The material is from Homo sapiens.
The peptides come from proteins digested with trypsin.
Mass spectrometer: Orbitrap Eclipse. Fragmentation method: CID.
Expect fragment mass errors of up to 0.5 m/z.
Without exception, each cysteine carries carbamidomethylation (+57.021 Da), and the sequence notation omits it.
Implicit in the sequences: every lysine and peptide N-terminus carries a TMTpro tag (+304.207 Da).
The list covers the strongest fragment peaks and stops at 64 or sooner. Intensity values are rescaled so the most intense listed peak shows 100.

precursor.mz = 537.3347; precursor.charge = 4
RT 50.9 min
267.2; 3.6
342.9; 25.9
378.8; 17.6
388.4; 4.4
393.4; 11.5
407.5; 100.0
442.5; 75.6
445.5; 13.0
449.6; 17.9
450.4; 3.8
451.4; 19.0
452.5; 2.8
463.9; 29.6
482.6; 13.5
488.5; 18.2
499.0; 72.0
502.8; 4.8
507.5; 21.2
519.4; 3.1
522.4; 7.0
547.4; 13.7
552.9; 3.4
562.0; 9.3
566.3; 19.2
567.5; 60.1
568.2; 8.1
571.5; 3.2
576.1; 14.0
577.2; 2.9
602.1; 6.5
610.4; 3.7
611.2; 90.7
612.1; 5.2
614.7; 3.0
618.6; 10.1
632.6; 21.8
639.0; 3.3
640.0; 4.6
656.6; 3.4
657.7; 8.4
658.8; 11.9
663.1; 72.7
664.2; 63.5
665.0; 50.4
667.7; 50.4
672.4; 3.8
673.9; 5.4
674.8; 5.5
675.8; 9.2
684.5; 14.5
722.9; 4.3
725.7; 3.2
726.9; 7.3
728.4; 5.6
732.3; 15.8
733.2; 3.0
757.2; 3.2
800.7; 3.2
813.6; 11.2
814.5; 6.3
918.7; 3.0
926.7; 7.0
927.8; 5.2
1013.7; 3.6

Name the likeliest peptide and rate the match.
  LEHEISHLKK, probability 99%

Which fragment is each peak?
[(451.4, "y1"), (442.5, "y2++"), (611.2, "y5++"), (667.7, "y6++"), (445.5, "y6+++"), (732.3, "y7++"), (488.5, "y7+++"), (800.7, "y8++"), (547.4, "b2"), (684.5, "b3"), (342.9, "b3++"), (813.6, "b4"), (407.5, "b4++"), (926.7, "b5"), (463.9, "b5++"), (1013.7, "b6"), (507.5, "b6++"), (576.1, "b7++"), (632.6, "b8++"), (566.3, "b9+++"), (658.8, "y6-H2O++"), (519.4, "a2"), (656.6, "a3"), (452.5, "y1 iso1"), (814.5, "b4 iso1"), (927.8, "b5 iso1")]